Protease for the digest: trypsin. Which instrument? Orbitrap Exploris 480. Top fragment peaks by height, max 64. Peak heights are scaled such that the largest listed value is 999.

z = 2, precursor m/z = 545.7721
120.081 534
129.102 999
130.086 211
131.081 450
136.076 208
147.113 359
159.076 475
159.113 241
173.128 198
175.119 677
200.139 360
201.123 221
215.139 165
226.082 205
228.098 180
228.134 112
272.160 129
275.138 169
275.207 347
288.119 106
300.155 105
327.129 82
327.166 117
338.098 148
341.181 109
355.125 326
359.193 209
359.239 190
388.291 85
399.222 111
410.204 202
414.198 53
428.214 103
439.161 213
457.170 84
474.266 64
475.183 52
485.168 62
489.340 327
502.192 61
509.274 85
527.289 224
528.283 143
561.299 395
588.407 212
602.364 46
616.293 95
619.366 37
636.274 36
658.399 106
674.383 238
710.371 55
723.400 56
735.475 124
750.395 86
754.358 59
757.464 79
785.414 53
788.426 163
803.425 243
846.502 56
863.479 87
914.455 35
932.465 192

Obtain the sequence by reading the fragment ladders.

Neutral mass 1089.530 Da (precursor m/z 545.7721, 2+).

The y series goes from the C-terminus, and its starting value is water plus a proton (19.018):
y1 175.119: +156.101 = R
y3 359.239: +184.120 = a gap consistent with A + L/I
y4 474.266: +115.027 = D
y5 561.299: +87.033 = S
y6 674.383: +113.084 = L/I
y7 803.425: +129.042 = E
y8 932.465: +129.040 = E
Remaining mass between the last y ion and MH+: 158.07 = a gap consistent with A + S, or G + T

For the b series, read from the N-terminus and start from a proton (1.007):
b2 159.076: +158.069 = a gap consistent with A + S, or G + T
b3 288.119: +129.043 = E

So far the sequence reads [158.069]EELSD[184.120]R, with masses in place of the unread parts. Read L as L or I.

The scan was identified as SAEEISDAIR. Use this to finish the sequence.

158.069 Da is SA, whose residues add up to 158.069.
184.120 Da is AI, whose residues add up to 184.121.
Peptide mass: 1089.530 Da (calculated).

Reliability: high
Explained peaks: a(2)+ = 131.081, b(2)+ = 159.076, y(1)+ = 175.119, b(3)+ = 288.119, DAI internal = 300.155, y(3)+ = 359.239, y(4)+ = 474.266, y(5)+ = 561.299, y(6)+ = 674.383, y(7)-H2O+ = 785.414, y(7)+ = 803.425, y(8)-H2O+ = 914.455, y(8)+ = 932.465